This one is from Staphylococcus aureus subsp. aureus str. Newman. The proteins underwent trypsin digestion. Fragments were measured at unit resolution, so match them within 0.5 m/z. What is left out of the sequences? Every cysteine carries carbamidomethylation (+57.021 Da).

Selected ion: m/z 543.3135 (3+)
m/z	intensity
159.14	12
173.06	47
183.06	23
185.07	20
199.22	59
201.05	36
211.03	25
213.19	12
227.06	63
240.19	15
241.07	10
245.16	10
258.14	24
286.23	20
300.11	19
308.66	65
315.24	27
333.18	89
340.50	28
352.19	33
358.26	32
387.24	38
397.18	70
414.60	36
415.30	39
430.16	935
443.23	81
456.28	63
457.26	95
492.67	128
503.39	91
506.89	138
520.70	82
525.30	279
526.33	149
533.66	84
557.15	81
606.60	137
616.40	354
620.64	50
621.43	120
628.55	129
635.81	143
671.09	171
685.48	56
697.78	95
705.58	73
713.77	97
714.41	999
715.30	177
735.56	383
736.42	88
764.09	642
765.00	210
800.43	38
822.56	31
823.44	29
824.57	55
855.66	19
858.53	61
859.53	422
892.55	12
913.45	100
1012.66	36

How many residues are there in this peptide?
Residues: 15.

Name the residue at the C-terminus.
Lysine (K)

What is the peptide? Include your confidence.
#1 SLGEGIKDLVIDLQK, 99%

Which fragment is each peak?
714.41 [y13 2+], 616.40 [y5], 506.89 [b10 2+], 913.45 [b9], 457.26 [b9 2+], 503.39 [y4], 557.15 [b6], 705.58 [y13-H2O 2+], 308.66 [y5 2+], 685.48 [b7], 173.06 [a2], 800.43 [b8], 387.24 [b4], 201.05 [b2], 1012.66 [b10], 183.06 [b2-H2O]

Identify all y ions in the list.
y4, y5 and y13.